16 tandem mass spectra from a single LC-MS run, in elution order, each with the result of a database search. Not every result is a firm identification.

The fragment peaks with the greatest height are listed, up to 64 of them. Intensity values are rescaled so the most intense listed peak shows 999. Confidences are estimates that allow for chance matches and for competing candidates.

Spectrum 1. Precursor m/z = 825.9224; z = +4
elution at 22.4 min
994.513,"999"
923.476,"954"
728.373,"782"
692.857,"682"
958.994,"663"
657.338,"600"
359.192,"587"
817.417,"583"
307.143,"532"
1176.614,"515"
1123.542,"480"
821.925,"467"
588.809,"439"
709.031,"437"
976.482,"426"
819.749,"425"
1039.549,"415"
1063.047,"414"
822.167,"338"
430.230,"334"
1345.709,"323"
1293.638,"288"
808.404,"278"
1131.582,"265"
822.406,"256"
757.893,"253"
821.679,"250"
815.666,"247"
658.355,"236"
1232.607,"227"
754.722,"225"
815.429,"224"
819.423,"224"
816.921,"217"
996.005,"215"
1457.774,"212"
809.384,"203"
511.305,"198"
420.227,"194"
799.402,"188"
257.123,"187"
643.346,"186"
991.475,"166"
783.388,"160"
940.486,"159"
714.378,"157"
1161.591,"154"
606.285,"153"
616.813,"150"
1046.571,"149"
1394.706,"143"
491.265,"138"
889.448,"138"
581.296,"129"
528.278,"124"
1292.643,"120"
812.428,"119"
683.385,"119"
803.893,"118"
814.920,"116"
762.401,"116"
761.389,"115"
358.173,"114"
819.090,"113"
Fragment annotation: {"994.513": "y21²⁺", "923.476": "y19²⁺", "728.373": "b14²⁺", "692.857": "b13²⁺", "958.994": "y20²⁺", "657.338": "b12²⁺", "1176.614": "b11", "821.925": "parent-NH3⁴⁺ isotope", "588.809": "b11²⁺", "709.031": "y22³⁺", "1039.549": "b10", "1063.047": "y22²⁺", "1131.582": "y23²⁺", "821.679": "parent-NH3⁴⁺", "754.722": "y23³⁺", "819.423": "b25³⁺ isotope", "809.384": "b8-H2O", "511.305": "y5", "940.486": "b9", "1394.706": "y28-NH3²⁺", "812.428": "b16²⁺", "683.385": "y7", "819.090": "b25³⁺"}
Peptide call: RGQGPETTIVHHAAPAPVAASVGVEYTAPAAPR + a sodium ion in place of a proton (+21.982 Da) (site open)
Probability: 0.40
Measured neutral mass: 3299.660 Da

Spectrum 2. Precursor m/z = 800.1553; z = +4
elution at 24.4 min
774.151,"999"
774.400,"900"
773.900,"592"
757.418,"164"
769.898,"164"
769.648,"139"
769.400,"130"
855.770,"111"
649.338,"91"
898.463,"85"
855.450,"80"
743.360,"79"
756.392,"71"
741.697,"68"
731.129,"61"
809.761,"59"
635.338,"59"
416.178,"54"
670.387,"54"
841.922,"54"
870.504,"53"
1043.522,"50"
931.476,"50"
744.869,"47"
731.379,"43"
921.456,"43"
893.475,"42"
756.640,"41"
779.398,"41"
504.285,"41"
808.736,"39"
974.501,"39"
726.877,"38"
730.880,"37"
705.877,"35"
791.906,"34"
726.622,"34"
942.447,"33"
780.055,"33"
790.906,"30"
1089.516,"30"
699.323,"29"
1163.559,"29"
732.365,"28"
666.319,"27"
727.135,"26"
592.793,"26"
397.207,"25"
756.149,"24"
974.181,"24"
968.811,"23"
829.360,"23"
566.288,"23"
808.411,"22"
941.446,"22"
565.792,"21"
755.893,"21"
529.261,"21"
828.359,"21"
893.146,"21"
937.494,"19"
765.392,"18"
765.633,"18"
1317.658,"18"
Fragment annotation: {"757.418": "y8", "898.463": "y18²⁺", "756.392": "y22³⁺", "416.178": "b4", "670.387": "y7", "841.922": "y17²⁺", "870.504": "y9", "504.285": "y10²⁺", "666.319": "b6", "755.893": "y15²⁺", "529.261": "b5"}
Peptide call: ATQDIHGAHVM[+57.0215]ALLGDSVTTDHISPAGNIAK
Probability: 0.25
Close rivals: ATQDIHGAH[+57.0215]VMALLGDSVTTDHISPAGNIAK, 0.10
Measured neutral mass: 3196.592 Da

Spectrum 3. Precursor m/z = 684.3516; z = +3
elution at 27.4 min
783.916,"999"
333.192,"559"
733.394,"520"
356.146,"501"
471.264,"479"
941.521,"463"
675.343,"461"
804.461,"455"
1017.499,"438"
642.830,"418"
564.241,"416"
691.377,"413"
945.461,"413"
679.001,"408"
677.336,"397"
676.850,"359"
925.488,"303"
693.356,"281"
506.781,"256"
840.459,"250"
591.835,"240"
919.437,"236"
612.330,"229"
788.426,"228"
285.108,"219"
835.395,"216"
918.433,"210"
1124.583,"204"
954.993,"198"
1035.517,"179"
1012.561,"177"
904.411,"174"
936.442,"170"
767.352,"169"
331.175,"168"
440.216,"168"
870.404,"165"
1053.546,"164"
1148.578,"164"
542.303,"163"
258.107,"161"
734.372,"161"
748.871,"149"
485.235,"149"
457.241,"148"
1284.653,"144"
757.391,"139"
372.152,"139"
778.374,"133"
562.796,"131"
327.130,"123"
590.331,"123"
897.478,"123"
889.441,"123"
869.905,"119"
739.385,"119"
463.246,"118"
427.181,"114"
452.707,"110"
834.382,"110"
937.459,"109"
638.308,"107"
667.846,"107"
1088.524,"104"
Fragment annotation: {"783.916": "y14²⁺", "733.394": "y13²⁺", "471.264": "y4-H2O", "675.343": "y6", "676.850": "y12²⁺", "925.488": "y8", "840.459": "y15²⁺", "612.330": "y11²⁺", "788.426": "y7", "1124.583": "y10", "954.993": "y17²⁺", "1053.546": "y9", "258.107": "b3", "485.235": "b5", "457.241": "a5", "372.152": "b4", "562.796": "y10²⁺", "897.478": "y16²⁺", "889.441": "b17²⁺", "463.246": "y8²⁺", "667.846": "y12-H2O²⁺"}
Peptide call: AADNLTLEVAQHLGENTVR
Probability: 0.99
Molecular formula: C86H143N27O31 | Measured neutral mass: 2050.033 Da

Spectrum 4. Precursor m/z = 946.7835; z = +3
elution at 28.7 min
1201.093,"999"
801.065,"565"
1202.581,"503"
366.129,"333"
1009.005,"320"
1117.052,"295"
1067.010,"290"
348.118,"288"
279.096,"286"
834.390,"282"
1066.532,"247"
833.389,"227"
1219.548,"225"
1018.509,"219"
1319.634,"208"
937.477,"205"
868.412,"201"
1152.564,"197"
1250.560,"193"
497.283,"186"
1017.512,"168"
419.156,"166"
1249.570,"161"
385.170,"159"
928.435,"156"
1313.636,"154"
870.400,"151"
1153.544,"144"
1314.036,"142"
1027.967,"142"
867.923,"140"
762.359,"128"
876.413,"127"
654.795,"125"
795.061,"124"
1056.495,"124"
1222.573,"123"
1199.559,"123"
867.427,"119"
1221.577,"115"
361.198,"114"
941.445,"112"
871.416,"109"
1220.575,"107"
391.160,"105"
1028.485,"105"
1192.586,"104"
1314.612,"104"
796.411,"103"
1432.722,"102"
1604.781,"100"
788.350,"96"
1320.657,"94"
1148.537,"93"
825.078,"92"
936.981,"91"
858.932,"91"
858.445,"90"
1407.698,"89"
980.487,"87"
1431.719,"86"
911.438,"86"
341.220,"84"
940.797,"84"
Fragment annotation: {"833.389": "y23³⁺", "1219.548": "y11", "497.283": "y5", "1249.570": "y23²⁺", "1027.967": "y19²⁺", "1056.495": "y10", "871.416": "y8", "1432.722": "y13 isotope", "1431.719": "y13", "341.220": "b3", "940.797": "parent-H2O³⁺"}
Peptide call: VIQTDNLEASQAVLVYGQMNEPPGAR plus a calcium ion in place of two protons (+37.947 Da), site not determined
Probability: 0.40
Measured neutral mass: 2837.329 Da

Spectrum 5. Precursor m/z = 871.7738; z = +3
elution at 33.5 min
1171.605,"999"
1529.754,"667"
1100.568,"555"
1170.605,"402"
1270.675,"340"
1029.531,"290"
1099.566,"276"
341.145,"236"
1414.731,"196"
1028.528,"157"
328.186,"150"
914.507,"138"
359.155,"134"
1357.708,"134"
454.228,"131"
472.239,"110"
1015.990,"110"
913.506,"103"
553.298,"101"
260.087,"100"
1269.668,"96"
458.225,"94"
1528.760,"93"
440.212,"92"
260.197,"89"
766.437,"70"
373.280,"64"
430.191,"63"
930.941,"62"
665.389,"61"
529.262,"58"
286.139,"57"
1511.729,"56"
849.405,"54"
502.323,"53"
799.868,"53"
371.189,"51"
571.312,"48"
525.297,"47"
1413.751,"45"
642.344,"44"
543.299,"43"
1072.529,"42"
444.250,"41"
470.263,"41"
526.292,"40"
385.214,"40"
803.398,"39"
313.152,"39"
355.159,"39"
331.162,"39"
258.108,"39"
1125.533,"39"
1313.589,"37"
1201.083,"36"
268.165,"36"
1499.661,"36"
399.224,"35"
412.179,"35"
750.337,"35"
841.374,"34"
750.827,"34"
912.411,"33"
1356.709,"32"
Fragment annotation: {"328.186": "b3", "1015.990": "y21²⁺", "930.941": "y19²⁺", "849.405": "y18²⁺", "799.868": "y17²⁺", "1072.529": "y22²⁺", "470.263": "b5", "803.398": "y8", "1125.533": "y12", "1313.589": "y14", "1201.083": "y25²⁺", "1499.661": "y16", "399.224": "b4", "750.337": "y16²⁺"}
Peptide call: LVDAALGLYVVADGMGGHAAGEVASNR
Probability: 0.90
Molecular formula: C112H181N33O37S | Measured neutral mass: 2612.300 Da

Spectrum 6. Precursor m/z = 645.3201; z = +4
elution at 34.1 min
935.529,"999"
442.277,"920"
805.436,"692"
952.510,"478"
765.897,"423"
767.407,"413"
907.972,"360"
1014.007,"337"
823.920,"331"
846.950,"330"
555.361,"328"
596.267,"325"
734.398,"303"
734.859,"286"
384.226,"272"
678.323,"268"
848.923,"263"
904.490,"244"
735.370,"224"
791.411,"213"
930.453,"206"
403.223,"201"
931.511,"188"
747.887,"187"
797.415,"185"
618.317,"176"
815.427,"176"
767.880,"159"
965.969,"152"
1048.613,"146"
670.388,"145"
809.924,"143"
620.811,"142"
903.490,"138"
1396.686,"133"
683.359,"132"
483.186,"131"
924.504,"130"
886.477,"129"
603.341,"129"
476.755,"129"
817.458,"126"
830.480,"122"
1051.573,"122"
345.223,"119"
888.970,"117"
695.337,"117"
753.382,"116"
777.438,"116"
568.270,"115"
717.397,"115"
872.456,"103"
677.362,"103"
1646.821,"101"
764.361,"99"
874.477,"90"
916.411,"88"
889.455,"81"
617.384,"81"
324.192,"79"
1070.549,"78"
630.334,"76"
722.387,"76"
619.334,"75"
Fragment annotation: {"1014.007": "y15-NH3²⁺", "734.859": "y10²⁺", "678.323": "y9²⁺", "848.923": "y12²⁺", "791.411": "y11²⁺", "930.453": "y13²⁺", "965.969": "y14²⁺", "620.811": "y8²⁺", "630.334": "b7-H2O"}
Peptide call: TGGATFLAYDLIDK[+226.0776]APEERER
Probability: 0.30
Measured neutral mass: 2577.251 Da

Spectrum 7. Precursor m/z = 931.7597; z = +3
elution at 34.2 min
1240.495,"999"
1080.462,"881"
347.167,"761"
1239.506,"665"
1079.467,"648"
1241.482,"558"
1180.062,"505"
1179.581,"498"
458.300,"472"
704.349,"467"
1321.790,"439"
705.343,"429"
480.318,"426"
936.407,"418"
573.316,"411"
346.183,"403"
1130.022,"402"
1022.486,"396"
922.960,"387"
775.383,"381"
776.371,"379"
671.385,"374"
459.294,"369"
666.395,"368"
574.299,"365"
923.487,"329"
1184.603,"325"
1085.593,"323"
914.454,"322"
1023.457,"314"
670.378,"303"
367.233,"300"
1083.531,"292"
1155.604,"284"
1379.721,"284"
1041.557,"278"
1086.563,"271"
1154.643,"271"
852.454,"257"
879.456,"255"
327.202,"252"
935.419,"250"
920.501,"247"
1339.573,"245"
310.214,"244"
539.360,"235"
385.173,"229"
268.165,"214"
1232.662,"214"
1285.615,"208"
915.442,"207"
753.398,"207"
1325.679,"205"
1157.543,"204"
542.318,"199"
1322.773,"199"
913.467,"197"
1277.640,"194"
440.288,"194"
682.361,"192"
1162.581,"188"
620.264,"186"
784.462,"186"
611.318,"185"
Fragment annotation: {"1080.462": "y10 isotope", "1239.506": "y11", "1079.467": "y10", "704.349": "y6", "480.318": "b5", "573.316": "y5", "346.183": "y3", "775.383": "y7", "666.395": "b6", "923.487": "b9", "367.233": "b4", "1083.531": "b10", "852.454": "b8", "935.419": "y8", "310.214": "internal PVI", "268.165": "b3", "1325.679": "b12", "620.264": "y11²⁺", "611.318": "internal PVIWD"}
Peptide call: VAPVIWDAAC[+57.0215]LEEVC[+57.0215]GSC[+57.0215]AMNINGR via the M+1 peak
Probability: 0.98
Molecular formula: C116H186N34O38S4 | Measured neutral mass: 2792.257 Da (M+1 peak)

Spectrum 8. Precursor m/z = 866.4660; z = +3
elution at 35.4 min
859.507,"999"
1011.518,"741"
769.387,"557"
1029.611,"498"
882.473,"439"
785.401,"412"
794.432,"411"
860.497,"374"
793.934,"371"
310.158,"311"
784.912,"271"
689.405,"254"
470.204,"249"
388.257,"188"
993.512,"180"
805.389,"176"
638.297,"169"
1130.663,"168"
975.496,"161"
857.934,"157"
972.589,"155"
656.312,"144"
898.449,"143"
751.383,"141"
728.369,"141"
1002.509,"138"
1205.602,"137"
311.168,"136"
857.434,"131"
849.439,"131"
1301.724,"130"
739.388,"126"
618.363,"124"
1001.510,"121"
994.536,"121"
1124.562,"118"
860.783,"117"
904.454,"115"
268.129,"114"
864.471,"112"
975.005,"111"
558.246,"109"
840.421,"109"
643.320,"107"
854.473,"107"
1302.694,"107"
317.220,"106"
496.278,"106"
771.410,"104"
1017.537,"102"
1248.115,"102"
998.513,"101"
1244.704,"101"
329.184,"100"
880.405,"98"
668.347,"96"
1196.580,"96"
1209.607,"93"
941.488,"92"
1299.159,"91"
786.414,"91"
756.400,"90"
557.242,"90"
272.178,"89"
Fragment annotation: {"859.507": "y9", "1011.518": "b7", "769.387": "b5", "1029.611": "y11", "882.473": "b6", "794.432": "y17²⁺ isotope", "793.934": "y17²⁺", "784.912": "y17-H2O²⁺", "689.405": "y7", "470.204": "b2", "388.257": "y4", "993.512": "b7-H2O", "638.297": "b4-H2O", "1130.663": "y12", "972.589": "y10", "656.312": "b4", "898.449": "b16²⁺", "751.383": "b5-H2O", "849.439": "y18-H2O²⁺", "1301.724": "y14", "618.363": "y6", "860.783": "parent-NH3³⁺", "864.471": "b6-H2O", "317.220": "y3", "1244.704": "y13", "329.184": "internal TGIG", "668.347": "b11-H2O²⁺", "1209.607": "b9", "557.242": "b3"}
Peptide call: K[+226.0776]DSVIIEPTSGNTGIGLAMVAAVK
Probability: 0.90
Molecular formula: C113H193N29O36S2 | Measured neutral mass: 2596.376 Da

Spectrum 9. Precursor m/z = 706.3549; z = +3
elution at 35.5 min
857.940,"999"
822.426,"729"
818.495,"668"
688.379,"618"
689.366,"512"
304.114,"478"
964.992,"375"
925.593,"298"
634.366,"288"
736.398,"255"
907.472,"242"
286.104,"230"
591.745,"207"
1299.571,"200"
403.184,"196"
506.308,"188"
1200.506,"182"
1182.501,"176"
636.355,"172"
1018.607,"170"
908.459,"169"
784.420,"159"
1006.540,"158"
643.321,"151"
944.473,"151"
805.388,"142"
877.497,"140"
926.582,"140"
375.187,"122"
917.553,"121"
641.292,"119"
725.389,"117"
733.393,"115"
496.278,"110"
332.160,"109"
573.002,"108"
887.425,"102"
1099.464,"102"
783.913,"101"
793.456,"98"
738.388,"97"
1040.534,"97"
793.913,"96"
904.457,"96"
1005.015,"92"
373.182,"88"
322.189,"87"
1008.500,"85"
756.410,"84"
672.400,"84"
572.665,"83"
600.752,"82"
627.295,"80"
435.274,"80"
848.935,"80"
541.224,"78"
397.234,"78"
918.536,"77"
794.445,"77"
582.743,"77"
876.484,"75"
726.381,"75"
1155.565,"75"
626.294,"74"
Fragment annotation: {"857.940": "y17²⁺", "822.426": "y16²⁺", "818.495": "y7", "688.379": "y6-NH3", "304.114": "b3", "964.992": "y19²⁺", "634.366": "y5", "907.472": "y18²⁺", "286.104": "b3-H2O", "1299.571": "b14", "403.184": "b4", "506.308": "y4", "1200.506": "b13", "1182.501": "b13-H2O", "1018.607": "y9", "375.187": "a4", "917.553": "y8", "1099.464": "b12", "793.913": "y15²⁺", "322.189": "y2", "1008.500": "y20²⁺", "435.274": "y3", "848.935": "y17-H2O²⁺"}
Peptide call: TSDVAGDGTTTATVLAQAIFR and a sodium ion in place of a proton (+21.982 Da), position not fixed by the fragments
Probability: 0.90
Measured neutral mass: 2116.043 Da

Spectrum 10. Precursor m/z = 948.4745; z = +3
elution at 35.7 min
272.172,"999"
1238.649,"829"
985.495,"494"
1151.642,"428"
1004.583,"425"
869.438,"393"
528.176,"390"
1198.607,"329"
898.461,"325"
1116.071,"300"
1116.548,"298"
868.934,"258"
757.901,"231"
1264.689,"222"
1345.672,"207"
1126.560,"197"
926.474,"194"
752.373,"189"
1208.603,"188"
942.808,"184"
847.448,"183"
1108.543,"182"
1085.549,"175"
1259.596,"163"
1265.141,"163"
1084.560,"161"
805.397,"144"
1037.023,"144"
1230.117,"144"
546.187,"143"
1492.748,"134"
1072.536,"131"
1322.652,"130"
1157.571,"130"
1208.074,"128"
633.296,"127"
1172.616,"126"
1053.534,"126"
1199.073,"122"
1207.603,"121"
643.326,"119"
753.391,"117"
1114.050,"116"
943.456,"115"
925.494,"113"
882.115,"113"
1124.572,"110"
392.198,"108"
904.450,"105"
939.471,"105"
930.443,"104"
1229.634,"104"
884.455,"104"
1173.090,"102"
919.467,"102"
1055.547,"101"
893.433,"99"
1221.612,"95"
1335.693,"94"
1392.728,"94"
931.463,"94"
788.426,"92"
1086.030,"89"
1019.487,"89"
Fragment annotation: {"1116.071": "y21²⁺", "942.808": "parent-NH3³⁺", "1265.141": "y24²⁺", "1037.023": "y19²⁺", "1072.536": "y20²⁺", "1172.616": "y22²⁺", "1053.534": "y9", "753.391": "b8-H2O", "925.494": "y8", "1124.572": "y10", "1229.634": "y23²⁺", "788.426": "y7", "1019.487": "b20-H2O²⁺"}
Peptide call: VTNANLSAAADNLTLEVAQHLGENTVR plus a sodium ion in place of a proton (+21.982 Da), site not determined
Probability: 0.40
Measured neutral mass: 2842.402 Da

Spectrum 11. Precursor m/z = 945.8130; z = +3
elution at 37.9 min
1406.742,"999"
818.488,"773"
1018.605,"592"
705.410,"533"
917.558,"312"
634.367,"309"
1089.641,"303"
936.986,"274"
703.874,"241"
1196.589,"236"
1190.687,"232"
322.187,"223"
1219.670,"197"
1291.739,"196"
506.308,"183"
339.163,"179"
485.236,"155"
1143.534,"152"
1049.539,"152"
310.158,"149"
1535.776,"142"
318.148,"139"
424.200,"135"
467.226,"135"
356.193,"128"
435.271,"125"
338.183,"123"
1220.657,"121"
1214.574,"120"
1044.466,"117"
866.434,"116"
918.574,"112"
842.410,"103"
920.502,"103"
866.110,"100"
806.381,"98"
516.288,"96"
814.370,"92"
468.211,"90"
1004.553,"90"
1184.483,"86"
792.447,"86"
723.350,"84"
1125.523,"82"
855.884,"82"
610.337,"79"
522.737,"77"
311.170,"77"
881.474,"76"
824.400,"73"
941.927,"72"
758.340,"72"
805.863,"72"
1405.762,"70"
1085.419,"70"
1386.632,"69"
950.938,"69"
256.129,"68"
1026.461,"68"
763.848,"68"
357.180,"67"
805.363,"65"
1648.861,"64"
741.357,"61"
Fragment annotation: {"818.488": "y7", "1018.605": "y9", "705.410": "y6", "917.558": "y8", "634.367": "y5", "1089.641": "y10", "1190.687": "y11", "322.187": "y2", "1291.739": "y12", "506.308": "y4", "1143.534": "b9", "435.271": "y3", "1214.574": "b10", "1044.466": "b8", "842.410": "b6", "814.370": "b15-H2O²⁺", "723.350": "b5-H2O", "1125.523": "b9-H2O", "522.737": "b8²⁺", "824.400": "b6-H2O", "1386.632": "b12", "950.938": "b18-H2O²⁺", "1026.461": "b8-H2O", "763.848": "b14-H2O²⁺", "741.357": "b5"}
Peptide call: EVASK[+226.0776]TSDVAGDGTTTATVLAQAIFR
Probability: 0.85
Molecular formula: C121H199N33O43S | Measured neutral mass: 2834.417 Da

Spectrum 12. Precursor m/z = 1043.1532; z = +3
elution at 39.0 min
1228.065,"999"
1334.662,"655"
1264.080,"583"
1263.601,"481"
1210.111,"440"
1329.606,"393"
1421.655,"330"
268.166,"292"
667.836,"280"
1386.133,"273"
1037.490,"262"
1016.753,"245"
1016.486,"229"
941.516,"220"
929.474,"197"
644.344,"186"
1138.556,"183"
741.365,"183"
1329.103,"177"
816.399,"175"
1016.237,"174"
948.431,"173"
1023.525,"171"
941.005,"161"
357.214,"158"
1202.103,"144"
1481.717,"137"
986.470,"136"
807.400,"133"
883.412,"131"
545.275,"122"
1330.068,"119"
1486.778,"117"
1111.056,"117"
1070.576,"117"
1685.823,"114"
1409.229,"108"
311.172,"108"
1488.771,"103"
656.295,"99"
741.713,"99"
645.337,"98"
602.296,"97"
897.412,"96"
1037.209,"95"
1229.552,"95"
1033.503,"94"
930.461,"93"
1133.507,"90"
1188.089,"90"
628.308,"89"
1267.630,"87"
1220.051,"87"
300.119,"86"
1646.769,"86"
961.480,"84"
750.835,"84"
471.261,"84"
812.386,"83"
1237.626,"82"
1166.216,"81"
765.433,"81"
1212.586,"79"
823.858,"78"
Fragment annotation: {"1228.065": "y21²⁺", "1334.662": "y11", "1263.601": "y22²⁺", "1329.606": "y23²⁺ isotope", "1421.655": "y25²⁺", "268.166": "b3-H2O", "667.836": "y11²⁺", "1386.133": "y24²⁺", "1037.490": "parent-NH3³⁺", "1138.556": "y9", "741.365": "y12²⁺", "1329.103": "y23²⁺", "1023.525": "y8", "357.214": "b4", "1481.717": "y12", "1685.823": "y14", "656.295": "b7-NH3", "602.296": "b6", "471.261": "b5", "1237.626": "y10", "765.433": "y6"}
Peptide call: ATIANMAPEYGATIGFFPVDEESLNYLR plus a potassium ion in place of a proton (+37.956 Da), site not determined
Probability: 0.40
Measured neutral mass: 3126.438 Da

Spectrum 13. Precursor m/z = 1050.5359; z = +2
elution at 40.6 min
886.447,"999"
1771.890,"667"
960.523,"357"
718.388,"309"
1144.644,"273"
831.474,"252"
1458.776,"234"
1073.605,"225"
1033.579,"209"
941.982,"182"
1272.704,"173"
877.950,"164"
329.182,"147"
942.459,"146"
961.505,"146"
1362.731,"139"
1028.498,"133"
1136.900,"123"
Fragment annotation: {"886.447": "y16²⁺", "1771.890": "y16", "960.523": "y8", "718.388": "y6", "1144.644": "y10", "831.474": "y7", "1458.776": "y13", "1073.605": "y9", "941.982": "y17-NH3²⁺", "1272.704": "y11", "877.950": "y16-NH3²⁺", "329.182": "b3"}
Peptide call: LSQPDTGEQALEIAEMLVR
Probability: 0.90
Molecular formula: C89H150N24O32S | Measured neutral mass: 2099.057 Da

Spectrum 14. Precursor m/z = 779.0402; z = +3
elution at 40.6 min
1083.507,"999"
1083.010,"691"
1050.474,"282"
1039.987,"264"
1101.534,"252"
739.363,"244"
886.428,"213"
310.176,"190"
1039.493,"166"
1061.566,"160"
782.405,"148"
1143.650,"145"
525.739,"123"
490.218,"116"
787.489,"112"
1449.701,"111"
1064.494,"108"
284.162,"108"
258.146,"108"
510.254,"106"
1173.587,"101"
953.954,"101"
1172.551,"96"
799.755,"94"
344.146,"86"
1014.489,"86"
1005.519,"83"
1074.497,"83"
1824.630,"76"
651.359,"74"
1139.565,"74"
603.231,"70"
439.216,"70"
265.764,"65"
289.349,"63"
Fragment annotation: {"1083.507": "y9-H2O", "1083.010": "y20²⁺", "1050.474": "b11", "1039.987": "y19²⁺ isotope", "1101.534": "y9", "739.363": "y6", "886.428": "y7", "310.176": "y2", "1039.493": "y19²⁺", "1449.701": "b15", "258.146": "b3", "510.254": "y4", "1172.551": "y10", "344.146": "internal DEV", "1014.489": "y8", "1074.497": "y20-NH3²⁺", "1139.565": "y21²⁺", "439.216": "y3"}
Peptide call: GLSGDDEVIAALASQFTQAEYK + a sodium ion in place of a proton (+21.982 Da) (site open)
Probability: 0.90
Measured neutral mass: 2334.099 Da

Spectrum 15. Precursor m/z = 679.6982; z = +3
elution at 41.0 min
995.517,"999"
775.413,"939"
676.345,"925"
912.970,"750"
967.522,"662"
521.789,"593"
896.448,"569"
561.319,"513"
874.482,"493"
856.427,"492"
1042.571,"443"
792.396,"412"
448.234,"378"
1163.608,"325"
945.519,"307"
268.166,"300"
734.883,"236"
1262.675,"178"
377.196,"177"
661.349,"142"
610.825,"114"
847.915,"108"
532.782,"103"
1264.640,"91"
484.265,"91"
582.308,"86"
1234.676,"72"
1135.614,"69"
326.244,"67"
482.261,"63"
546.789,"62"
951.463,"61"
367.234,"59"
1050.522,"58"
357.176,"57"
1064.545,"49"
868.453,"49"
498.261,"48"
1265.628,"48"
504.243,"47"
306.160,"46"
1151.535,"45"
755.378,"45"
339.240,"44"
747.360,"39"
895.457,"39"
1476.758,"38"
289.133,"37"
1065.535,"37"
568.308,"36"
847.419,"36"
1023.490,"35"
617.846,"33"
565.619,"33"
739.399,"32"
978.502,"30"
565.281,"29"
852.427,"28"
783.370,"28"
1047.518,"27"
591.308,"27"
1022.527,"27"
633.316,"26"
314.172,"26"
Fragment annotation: none made
Peptide call: unknown
Measured neutral mass: 2036.073 Da

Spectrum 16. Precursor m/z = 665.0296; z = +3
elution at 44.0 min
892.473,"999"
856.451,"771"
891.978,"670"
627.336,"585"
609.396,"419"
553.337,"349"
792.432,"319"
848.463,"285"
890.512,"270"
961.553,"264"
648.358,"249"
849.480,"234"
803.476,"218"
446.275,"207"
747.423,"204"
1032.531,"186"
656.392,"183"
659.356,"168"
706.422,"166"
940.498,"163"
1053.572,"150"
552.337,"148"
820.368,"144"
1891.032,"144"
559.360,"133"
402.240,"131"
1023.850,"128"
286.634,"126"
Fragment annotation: {"892.473": "y17²⁺ isotope", "856.451": "y16²⁺", "891.978": "y17²⁺", "627.336": "y18³⁺", "792.432": "y14²⁺", "848.463": "y7", "961.553": "y8", "648.358": "y5", "747.423": "y6", "1032.531": "b11", "659.356": "parent-NH3³⁺", "940.498": "y18²⁺", "820.368": "b9"}
Peptide call: LPAGATATDLVLTVTQMLR plus a sodium ion in place of a proton (+21.982 Da), site not determined
Probability: 0.90
Measured neutral mass: 1992.067 Da

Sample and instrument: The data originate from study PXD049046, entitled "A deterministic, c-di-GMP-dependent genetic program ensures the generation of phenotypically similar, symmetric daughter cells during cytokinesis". The sample was sourced from Myxococcus xanthus. Recorded for this sample: material: cells; treatment: biotin 100 µM and cephalexin 35 µg/ml; time: 4 h; medium: 1% CTT liquid medium; extract: streptavidin enrichment of biotinylated proteins, on-bead tryptic digest. Proteolysis was carried out with trypsin. MS/MS on Orbitrap Exploris 480, fragmentation by HCD.